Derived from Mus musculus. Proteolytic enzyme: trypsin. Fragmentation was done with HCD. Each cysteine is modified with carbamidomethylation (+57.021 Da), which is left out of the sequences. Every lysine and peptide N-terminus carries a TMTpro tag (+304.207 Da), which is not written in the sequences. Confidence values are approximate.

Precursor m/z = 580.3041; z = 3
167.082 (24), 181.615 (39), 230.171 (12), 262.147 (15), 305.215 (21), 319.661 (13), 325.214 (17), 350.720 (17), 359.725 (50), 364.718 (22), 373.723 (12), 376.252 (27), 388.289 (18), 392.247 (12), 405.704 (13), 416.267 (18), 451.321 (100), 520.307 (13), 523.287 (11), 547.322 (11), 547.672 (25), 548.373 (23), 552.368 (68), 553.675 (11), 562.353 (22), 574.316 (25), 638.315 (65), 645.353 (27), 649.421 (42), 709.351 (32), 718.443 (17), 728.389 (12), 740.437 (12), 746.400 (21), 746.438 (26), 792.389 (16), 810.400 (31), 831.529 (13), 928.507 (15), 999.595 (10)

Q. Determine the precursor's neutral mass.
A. In daltons, 1737.890, from (m/z − 1.00728) × 3.

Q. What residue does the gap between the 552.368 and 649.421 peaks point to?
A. Observed difference: 97.053. Matching residue: proline (P). Residue mass: 97.053.

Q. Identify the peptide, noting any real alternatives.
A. AM(ox)DATLS(ph)PTK (0.99)

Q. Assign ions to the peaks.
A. {"intact tag": 305.215, "y3^2": 325.214, "y4-98^2": 359.725, "b1": 376.252, "y5-98^2": 416.267, "y1": 451.321, "b2": 523.287, "y2": 552.368, "b3-64": 574.316, "b3": 638.315, "b4-64": 645.353, "y3": 649.421, "b4": 709.351, "y4-98": 718.443, "b5-64": 746.400, "b5-18": 792.389, "b5": 810.400, "y5-98": 831.529}